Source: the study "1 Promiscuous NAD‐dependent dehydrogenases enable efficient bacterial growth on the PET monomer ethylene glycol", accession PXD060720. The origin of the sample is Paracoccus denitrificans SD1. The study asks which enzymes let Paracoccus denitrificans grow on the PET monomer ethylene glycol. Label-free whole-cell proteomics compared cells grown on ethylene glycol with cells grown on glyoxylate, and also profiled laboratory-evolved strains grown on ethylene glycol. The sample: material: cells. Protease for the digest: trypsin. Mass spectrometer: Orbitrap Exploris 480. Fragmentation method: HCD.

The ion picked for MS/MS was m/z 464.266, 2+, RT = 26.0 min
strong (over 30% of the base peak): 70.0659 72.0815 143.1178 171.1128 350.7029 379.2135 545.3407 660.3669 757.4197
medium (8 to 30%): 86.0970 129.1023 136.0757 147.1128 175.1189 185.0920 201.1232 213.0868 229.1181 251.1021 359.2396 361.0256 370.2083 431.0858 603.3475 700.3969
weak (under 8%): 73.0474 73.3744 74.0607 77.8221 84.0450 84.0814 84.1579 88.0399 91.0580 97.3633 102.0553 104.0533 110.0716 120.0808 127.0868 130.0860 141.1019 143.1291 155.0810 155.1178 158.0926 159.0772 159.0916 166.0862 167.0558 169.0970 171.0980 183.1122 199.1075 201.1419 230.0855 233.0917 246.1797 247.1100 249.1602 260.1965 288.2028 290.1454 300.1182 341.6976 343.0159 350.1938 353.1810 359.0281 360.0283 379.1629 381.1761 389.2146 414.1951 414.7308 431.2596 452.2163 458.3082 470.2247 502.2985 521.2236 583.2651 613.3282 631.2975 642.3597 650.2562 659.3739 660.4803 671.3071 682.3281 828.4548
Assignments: y1 +R 175.1189, y2 +I 288.2028, y3 +A 359.2396, y4 +V 458.3082, y5 +S 545.3407, y6 +D 660.3669, y7 +P 757.4197, y7 2+ 379.2135, y8 +A 828.4548, y8 2+ 414.7308, b2 +VA 171.1128, b5 +PDS 470.2247, y1-NH3 158.0926, y6-H2O 642.3597, y7-H2O 2+ 370.2083, b5-H2O 452.2163, a2 143.1178, int. AP-CO 141.1019, int. AP 169.0970, int. PD-CO 185.0920, int. PD 213.0868, int. PDS 300.1182, P immonium 70.0659, V immonium 72.0815, L/I immonium 86.0970, D immonium 88.0399
Putative IDs:
1. VAPDSVAIR (very strong, 99%)
Modified residues: none
Bond coverage: 8 of 8
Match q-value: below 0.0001
Source protein: histidine kinase (Pden_4128, A1B9J8)
Taxon: Paracoccus denitrificans
Neutral mass: 926.517 Da
Further peaks fit a co-eluting peptide: VEPTLVDR (2+, m/z 464.76): b2 229.1181, y2 290.1454, y3 389.2146, y4 502.2985, y5 603.3475, y6 700.3969